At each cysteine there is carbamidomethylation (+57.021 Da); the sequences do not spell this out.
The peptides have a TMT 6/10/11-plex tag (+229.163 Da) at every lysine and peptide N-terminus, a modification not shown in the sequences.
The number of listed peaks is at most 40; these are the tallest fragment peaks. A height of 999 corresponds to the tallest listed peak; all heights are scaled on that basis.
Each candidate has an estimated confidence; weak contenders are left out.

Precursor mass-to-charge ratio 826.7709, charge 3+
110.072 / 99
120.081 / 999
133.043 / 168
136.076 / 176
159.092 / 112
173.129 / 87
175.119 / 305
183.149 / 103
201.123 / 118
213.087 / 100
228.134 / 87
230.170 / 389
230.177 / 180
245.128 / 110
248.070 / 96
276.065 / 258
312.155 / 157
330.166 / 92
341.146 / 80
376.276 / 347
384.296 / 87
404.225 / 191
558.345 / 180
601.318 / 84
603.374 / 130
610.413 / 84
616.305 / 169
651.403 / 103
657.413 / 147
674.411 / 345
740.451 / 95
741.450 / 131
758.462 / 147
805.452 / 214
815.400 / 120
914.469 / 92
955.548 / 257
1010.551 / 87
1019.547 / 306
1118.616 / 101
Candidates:
- M[Oxidation]LIAMVDVIFADVAQPDQTR (very high)
Modified residues: oxidation on M1
Bonds covered: 10 of 19
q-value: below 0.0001
Source protein: rRNA 2'-O-methyltransferase fibrillarin (FBL, P22087)
Protein's organism: Homo sapiens
Measured neutral mass: 2477.291 Da
Order not shown by the fragments: M1-I3, V6-D7, I9-D12, A14-Q15, P16-D17, Q18-T19
Fragment annotation:
m/z 120.081: imm. F
m/z 230.170: intact tag
m/z 674.411: b4
m/z 1019.547: b7
m/z 175.119: y1
m/z 955.548: b7-CH4SO
m/z 805.452: b5
m/z 404.225: y3
m/z 616.305: y5
m/z 741.450: b5-CH4SO
m/z 603.374: b3
m/z 815.400: y7
m/z 1118.616: b8
m/z 213.087: internal PD
m/z 914.469: y8
m/z 610.413: b4-CH4SO
m/z 341.146: internal QPD

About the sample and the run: The sample is from Homo sapiens. The sample: run type: fraction series; material: cells; fraction: 7. Enzyme: trypsin. Fragmentation by HCD; spectra measured on Q Exactive HF.